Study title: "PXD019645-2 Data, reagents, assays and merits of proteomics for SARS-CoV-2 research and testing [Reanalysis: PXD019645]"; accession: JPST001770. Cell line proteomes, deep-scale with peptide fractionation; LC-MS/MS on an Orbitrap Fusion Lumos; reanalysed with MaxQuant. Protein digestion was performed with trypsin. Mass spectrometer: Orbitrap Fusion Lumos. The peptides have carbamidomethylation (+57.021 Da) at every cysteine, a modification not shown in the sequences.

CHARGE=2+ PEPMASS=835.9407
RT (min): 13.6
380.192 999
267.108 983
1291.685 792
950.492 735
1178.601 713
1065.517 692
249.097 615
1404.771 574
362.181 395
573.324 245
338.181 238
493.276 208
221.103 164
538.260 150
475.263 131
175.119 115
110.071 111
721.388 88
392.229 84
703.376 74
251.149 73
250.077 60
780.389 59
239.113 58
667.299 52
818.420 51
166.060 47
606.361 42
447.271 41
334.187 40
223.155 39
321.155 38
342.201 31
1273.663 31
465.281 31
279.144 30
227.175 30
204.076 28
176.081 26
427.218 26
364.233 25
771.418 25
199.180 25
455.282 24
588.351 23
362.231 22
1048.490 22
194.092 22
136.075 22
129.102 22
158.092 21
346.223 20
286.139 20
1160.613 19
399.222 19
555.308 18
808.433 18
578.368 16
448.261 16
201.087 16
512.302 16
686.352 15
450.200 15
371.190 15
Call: EHLLLDLGLEAEYR - confident
PTMs: none | Precursor error: -0.4 ppm | Bond coverage: 11 of 13 | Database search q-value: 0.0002 | Measured neutral mass: 1669.867 Da
Fragment assignments: b3 at 380.19 | b2 at 267.11 | y11 at 1291.69 | y8 at 950.49 | y10 at 1178.60 | y9 at 1065.52 | b2-18 at 249.10 | y12 at 1404.77 | b3-18 at 362.18 | y2 at 338.18 | b4 at 493.28 | y4 at 538.26 | b4-18 at 475.26 | y1 at 175.12 | immonium H at 110.07 | b6 at 721.39 | b6-18 at 703.38 | int(HL) at 251.15 | y6 at 780.39 | a2 at 239.11 | y5 at 667.30 | b5 at 606.36 | int(HL-28) at 223.16 | y2-17 at 321.16 | int(LLD) at 342.20 | a4 at 465.28 | int(LL) at 227.18 | int(HLL) at 364.23 | y13^2 at 771.42 | int(LL-28) at 199.18 | int(LLLD) at 455.28 | b5-18 at 588.35 | y9-17 at 1048.49 | immonium Y at 136.08 | y1-17 at 158.09 | int(DLG) at 286.14 | int(LDLG) at 399.22 | a5 at 578.37 | int(EA) at 201.09 | y3-17 at 450.20 | int(GLEA) at 371.19